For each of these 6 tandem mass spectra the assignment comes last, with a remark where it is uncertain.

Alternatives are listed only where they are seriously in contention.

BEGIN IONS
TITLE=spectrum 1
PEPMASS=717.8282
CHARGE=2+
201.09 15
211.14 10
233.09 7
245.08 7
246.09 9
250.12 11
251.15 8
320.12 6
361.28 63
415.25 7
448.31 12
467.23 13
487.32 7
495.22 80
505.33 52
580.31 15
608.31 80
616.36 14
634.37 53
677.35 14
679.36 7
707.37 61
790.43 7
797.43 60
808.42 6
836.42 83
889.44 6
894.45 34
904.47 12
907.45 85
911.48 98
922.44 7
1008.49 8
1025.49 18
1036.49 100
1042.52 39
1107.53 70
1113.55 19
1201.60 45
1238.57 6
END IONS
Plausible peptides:
#1 YS[Phospho]SLNLFDTYK[Label:2H(4)] | 25%
#2 YSS[Phospho]LNLFDTYK[Label:2H(4)] | 20%
The site of the modification is ambiguous.
Ion assignments (first sequence): 415.25 y(3), 677.35 y(5), 790.43 y(6), 904.47 y(7), 233.09 b(2)-H3PO4, 320.12 b(3)-H3PO4, 922.44 b(8)-H3PO4

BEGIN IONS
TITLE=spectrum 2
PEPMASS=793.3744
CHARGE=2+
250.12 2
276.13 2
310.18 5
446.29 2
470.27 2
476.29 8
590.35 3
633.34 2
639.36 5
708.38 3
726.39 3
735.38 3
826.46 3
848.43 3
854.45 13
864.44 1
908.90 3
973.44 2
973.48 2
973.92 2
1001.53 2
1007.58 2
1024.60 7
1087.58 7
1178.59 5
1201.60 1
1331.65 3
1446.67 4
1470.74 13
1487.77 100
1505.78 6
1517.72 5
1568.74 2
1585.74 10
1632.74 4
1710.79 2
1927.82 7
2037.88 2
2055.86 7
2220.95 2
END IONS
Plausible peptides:
#1 NYADQIS[Phospho]R[Label:13C(6)]LEER[Label:13C(6)] | 60%
Ion assignments: 310.18 y(2), 1024.60 y(8)-H3PO4, 1178.59 b(10)-H3PO4, 250.12 a(2), 1585.74 prec

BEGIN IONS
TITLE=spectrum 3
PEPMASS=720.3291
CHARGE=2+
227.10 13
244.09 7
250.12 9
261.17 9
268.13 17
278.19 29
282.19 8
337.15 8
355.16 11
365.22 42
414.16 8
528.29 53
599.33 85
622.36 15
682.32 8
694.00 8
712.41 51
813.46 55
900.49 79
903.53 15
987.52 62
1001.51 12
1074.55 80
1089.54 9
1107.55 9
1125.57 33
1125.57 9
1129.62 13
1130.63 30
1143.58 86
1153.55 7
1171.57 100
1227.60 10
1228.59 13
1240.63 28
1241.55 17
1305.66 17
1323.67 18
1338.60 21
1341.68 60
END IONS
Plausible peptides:
#1 TPS[Phospho]SSSTLAYSPR[Label:13C(6)] | 95%
Ion assignments: 278.19 y(2), 365.22 y(3), 528.29 y(4), 599.33 y(5), 712.41 y(6), 813.46 y(7), 900.49 y(8), 987.52 y(9), 1074.55 y(10), 1241.55 y(11), 1338.60 y(12), 261.17 y(2)-NH3, 1143.58 y(11)-H3PO4, 1240.63 y(12)-H3PO4, 268.13 b(3)-H3PO4, 355.16 b(4)-H3PO4

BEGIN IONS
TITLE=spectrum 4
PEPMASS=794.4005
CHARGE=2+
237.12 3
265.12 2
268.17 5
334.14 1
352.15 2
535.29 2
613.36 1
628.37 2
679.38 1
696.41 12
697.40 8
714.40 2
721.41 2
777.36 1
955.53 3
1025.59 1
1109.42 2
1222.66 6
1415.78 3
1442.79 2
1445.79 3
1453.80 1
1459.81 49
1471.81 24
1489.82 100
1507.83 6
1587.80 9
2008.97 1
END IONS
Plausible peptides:
#1 TYSLGSALR[Label:13C(6)]PST[Phospho]SR[Label:13C(6)] | 50%
#2 TYSLGSALR[Label:13C(6)]PS[Phospho]TSR[Label:13C(6)] | 35%
#3 TYSLGSALR[Label:13C(6)]PSTS[Phospho]R[Label:13C(6)] | 5%
The site of the modification is ambiguous.
Ion assignments (first sequence): 268.17 y(2), 265.12 b(2), 352.15 b(3), 955.53 b(9), 535.29 y(5)-H3PO4, 1025.59 y(10)-H3PO4, 613.36 y(12)-H3PO4^2, 334.14 b(3)-H2O, 1222.66 b(12)-H3PO4, 237.12 a(2), 1587.80 prec

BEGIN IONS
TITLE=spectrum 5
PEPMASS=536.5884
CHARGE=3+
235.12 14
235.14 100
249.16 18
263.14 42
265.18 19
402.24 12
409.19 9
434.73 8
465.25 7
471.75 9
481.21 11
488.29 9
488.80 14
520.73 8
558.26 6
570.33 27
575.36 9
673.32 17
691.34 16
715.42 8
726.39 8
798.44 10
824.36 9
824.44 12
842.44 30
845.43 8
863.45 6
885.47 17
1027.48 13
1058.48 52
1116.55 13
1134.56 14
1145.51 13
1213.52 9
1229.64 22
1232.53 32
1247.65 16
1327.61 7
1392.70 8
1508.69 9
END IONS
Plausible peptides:
#1 VYISSPHSS[Phospho]PAHNK[Label:2H(4)] | 80%
#2 VYISSPHS[Phospho]SPAHNK[Label:2H(4)] | 20%
The site of the modification is ambiguous.
Ion assignments (first sequence): 265.18 y(2), 402.24 y(3), 570.33 y(5), 824.36 y(7), 481.21 y(8)^2, 1058.48 y(9), 1145.51 y(10), 1232.53 y(11), 673.32 y(12)^2, 1508.69 y(13), 263.14 b(2), 726.39 y(7)-H3PO4, 863.45 y(8)-H3PO4, 520.73 y(9)-H2O^2, 1134.56 y(11)-H3PO4, 1247.65 y(12)-H3PO4, 1327.61 y(12)-H2O, 235.14 a(2), 235.12 int. PH, 409.19 int. SSPH

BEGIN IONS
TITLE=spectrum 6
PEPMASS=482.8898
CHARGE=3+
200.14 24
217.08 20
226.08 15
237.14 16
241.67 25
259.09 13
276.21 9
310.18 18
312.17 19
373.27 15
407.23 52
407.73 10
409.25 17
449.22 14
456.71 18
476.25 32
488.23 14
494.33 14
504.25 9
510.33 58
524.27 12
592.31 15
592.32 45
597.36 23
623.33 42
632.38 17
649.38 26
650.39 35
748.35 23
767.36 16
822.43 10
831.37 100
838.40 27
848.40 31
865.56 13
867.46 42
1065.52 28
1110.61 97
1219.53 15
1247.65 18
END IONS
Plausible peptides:
#1 NIDEHANEDVER[Label:13C(6)] | 90%
Ion assignments: 310.18 y(2), 409.25 y(3), 767.36 y(6), 838.40 y(7), 488.23 y(8)^2, 1219.53 y(10), 200.14 a(2)

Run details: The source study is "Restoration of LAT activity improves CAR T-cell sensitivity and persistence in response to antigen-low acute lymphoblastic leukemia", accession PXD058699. In terms of species, the sample is from Homo sapiens. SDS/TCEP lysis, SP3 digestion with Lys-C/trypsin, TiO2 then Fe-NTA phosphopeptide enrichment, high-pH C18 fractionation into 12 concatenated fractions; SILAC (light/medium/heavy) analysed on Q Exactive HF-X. Digested with trypsin. Measurements were performed with Q Exactive HF-X as the instrument. Fragment peaks have been charge-reduced to 1+ wherever their charge could be determined.